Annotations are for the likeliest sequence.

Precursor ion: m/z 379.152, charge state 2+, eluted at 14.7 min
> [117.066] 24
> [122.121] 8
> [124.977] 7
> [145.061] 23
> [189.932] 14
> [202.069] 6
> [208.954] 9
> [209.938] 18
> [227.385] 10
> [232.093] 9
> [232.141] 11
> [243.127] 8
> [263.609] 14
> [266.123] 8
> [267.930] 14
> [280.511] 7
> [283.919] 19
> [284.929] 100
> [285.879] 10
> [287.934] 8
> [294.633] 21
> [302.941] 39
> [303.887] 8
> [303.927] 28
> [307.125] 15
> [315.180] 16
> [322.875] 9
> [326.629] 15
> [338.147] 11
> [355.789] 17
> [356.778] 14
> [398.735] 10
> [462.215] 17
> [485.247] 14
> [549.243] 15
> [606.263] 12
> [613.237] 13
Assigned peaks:
232.14 → y2
263.61 → y4 2+
613.24 → y5
307.13 → y5 2+
145.06 → b2
232.09 → b3
315.18 → y3-CH4SO
462.22 → y4-CH4SO
549.24 → y5-CH4SO
606.26 → y6-CH4SO
326.63 → y6-H2O 2+
117.07 → a2
Match: SGSM(ox)M(ox)GR
ID confidence: strong
Alternatives: none in contention
Modified residues: oxidation on M4 and oxidation on M5
Molecular formula: C26H48N10O12S2
Calculated mass: 756.2895 Da
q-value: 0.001
Neutral mass: 756.289 Da

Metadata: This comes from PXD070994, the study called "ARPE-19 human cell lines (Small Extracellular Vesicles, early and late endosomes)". Sample organism: Homo sapiens. The sample: strain: ARPE-19; material: small extracellular vesicles. Digested with trypsin. Data were collected on Q Exactive HF.